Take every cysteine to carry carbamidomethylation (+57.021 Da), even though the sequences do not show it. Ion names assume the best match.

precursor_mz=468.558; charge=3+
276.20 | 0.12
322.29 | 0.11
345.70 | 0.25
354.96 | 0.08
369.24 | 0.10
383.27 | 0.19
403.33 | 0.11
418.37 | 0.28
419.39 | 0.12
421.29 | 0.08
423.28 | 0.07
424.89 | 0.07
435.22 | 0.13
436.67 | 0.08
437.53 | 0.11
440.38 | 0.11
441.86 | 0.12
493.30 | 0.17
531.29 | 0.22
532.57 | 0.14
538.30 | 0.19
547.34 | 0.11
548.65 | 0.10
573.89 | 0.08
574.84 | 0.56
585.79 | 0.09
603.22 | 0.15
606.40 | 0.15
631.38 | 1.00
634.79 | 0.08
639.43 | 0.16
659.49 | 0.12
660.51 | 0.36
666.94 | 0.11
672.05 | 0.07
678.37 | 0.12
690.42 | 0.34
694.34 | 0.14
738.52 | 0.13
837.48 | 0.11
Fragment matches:
322.29 y2
538.30 y4
639.43 y5
437.53 y7++
403.33 b4
531.29 b5
678.37 b6
383.27 b7++
424.89 b8-H2O++
606.40 b11-H2O++
276.20 a3
Top candidate: VGM[Oxidation]VQFSTSEFR
ID confidence: confident
Calculated monoisotopic mass: 1402.6551 Da
Intensity explained: 23%
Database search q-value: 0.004

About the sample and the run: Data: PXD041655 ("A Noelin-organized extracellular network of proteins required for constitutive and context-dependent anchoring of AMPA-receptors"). The study covers Mus musculus and Rattus norvegicus. The peptides come from proteins digested with trypsin. Fragmentation type: CID. Fragments were measured at unit resolution, so match them within 0.5 m/z.